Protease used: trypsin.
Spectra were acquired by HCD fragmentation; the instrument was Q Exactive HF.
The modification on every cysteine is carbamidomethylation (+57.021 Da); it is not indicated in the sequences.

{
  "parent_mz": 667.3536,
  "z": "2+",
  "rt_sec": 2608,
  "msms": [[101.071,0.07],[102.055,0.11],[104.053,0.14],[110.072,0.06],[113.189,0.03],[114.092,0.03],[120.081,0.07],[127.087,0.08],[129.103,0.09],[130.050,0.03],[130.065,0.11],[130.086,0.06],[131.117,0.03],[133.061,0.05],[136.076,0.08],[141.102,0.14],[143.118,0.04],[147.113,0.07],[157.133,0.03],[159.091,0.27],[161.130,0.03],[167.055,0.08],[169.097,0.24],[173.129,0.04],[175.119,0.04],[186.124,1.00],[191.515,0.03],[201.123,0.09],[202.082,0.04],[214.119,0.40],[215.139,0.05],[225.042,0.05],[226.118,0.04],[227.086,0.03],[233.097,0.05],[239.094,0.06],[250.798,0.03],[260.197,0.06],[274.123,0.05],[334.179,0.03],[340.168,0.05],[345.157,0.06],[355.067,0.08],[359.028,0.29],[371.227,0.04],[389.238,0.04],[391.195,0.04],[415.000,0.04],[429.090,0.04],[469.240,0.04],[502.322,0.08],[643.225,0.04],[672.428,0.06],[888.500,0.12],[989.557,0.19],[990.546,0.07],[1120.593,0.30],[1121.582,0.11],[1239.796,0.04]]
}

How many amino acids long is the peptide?
Peptide length = 12 residues.

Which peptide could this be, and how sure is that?
NVMTSEGILELK
How sure: 0.99

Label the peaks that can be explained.
102.055,imm. E
104.053,imm. M
129.103,y1-H2O
130.086,y1-NH3
147.113,y1
186.124,a2
214.119,b2
233.097,int MT
260.197,y2
345.157,b3
371.227,y3-H2O
389.238,y3
502.322,y4
672.428,y6
888.500,y8
989.557,y9
1120.593,y10

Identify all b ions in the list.
b2 and b3.

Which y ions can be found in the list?
y1, y2, y3, y4, y6, y8, y9 and y10.

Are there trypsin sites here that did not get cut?
None were missed.